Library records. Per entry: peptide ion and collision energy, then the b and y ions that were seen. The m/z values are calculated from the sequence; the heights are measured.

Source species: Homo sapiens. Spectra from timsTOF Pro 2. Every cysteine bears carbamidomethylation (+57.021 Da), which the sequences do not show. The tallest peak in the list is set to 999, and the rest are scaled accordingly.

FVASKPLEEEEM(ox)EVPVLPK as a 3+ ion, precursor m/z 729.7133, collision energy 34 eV
244.166	857	y_2
247.144	481	b_2
357.250	441	y_3
405.213	635	b_4
529.284	215	y_9^2
533.308	324	b_5
553.371	999	y_5
593.805	561	y_10^2
630.311	226	b_11^2
630.361	255	b_6
652.439	489	y_6
703.829	306	b_12^2
743.445	733	b_7
768.350	937	b_13^2
781.482	281	y_7
817.885	441	b_14^2
827.916	569	y_14^2
872.488	394	b_8
928.517	481	y_8
935.479	579	y_16^2
970.998	722	y_17^2
972.487	102	b_17^2
1001.530	529	b_9
1057.560	303	y_9
1130.573	281	b_10
1259.615	295	b_11

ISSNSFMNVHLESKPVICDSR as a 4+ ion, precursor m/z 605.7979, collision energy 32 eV
262.151	621	y_2
537.209	766	y_4
595.795	605	y_10^2
636.299	633	b_6
650.293	311	y_5
652.337	938	y_11^2
720.867	721	y_12^2
749.361	605	y_6
827.422	999	y_14^2
846.414	511	y_7
892.943	782	y_15^2
966.477	166	y_16^2
1009.993	843	y_17^2
1061.541	394	y_9

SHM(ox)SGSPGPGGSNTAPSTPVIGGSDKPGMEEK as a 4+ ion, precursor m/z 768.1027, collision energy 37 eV
372.134	999	b_3
456.187	707	b_10^2
484.698	702	b_11^2
516.187	253	b_5
528.214	311	b_12^2
539.248	469	y_10^2
585.236	798	b_13^2
603.219	994	b_6
624.300	564	y_12^2
635.759	903	b_14^2
690.313	469	y_6
722.361	755	y_14^2
757.293	406	b_8
772.885	464	y_15^2
816.401	469	y_16^2
818.408	598	y_7
854.346	698	b_9
864.927	851	y_17^2
900.446	593	y_18^2
950.970	287	y_19^2
968.389	478	b_11
1025.468	335	b_23^2
1051.507	406	y_21^2
1055.421	378	b_12
1134.510	521	y_11
1270.512	774	b_14
1443.715	363	y_14